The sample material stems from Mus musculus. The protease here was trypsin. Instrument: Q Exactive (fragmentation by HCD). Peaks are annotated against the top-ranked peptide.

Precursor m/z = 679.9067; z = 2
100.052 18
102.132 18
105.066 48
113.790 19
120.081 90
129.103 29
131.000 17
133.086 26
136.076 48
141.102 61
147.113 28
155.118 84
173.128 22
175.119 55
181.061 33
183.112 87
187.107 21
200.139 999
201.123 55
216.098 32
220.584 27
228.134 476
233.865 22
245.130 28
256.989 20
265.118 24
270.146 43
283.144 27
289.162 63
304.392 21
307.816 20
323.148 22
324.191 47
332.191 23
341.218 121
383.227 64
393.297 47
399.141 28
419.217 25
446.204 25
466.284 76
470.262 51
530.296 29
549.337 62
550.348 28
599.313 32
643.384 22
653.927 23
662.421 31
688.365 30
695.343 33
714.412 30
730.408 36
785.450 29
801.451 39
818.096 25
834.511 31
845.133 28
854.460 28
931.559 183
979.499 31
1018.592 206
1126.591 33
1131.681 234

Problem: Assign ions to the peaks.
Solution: 147.113 y1 +K, 549.337 y5, 662.421 y6 +L, 834.511 y8 +TA, 931.559 y9 +P, 466.284 y9^2, 1018.592 y10 +S, 1131.681 y11 +I, 228.134 b2 +NI, 341.218 b3 +I, 129.103 y1-18, 201.123 y2-17, 324.191 b3-17, 200.139 a2, 270.146 int(PTA), 383.227 int(PTAL), 530.296 int(PTALF), 643.384 int(PTALFL), 120.081 Imm-F

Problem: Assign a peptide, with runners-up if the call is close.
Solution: NIISPTALFLAAK, 99%

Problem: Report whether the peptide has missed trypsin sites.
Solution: No site was missed.